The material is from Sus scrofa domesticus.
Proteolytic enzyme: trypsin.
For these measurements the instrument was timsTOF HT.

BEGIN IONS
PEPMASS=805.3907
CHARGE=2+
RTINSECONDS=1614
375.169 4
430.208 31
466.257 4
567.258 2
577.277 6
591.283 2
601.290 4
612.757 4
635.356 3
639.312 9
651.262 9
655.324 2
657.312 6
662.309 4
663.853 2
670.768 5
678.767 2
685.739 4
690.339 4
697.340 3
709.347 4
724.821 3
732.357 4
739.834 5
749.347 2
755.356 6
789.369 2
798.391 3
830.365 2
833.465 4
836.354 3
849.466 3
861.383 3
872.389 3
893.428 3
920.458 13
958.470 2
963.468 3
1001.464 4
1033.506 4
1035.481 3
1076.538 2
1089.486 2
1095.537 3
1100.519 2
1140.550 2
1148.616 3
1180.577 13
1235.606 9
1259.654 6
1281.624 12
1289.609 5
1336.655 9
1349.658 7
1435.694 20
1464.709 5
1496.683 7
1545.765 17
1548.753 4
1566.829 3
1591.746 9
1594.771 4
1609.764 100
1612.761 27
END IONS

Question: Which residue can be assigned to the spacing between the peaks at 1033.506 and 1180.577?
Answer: For a gap of 147.071, the match is phenylalanine (F), with residue mass 147.068.

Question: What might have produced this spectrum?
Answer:
1. IM[Oxidation]GGSLDAKGSFPWQ (prob. 0.99)

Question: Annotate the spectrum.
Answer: 375.169 b4, 430.208 y3, 577.277 y4, 639.312 b13 2+, 732.357 b14 2+, 739.834 y14-H2O 2+, 920.458 y8, 1033.506 b11, 1035.481 y9, 1180.577 b12, 1235.606 y11, 1349.658 y13, 1496.683 y14, 1609.764 precursor

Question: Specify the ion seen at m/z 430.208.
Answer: The identity of the m/z 430.208 peak is y3: the last 3 residues (PWQ), charge 1+.

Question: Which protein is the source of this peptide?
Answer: Haptoglobin (HP, Q8SPS7), residues 103 to 117 (shared; other genes: 4).

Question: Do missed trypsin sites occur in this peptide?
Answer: Yes, 1; the enzyme did not cut after K9.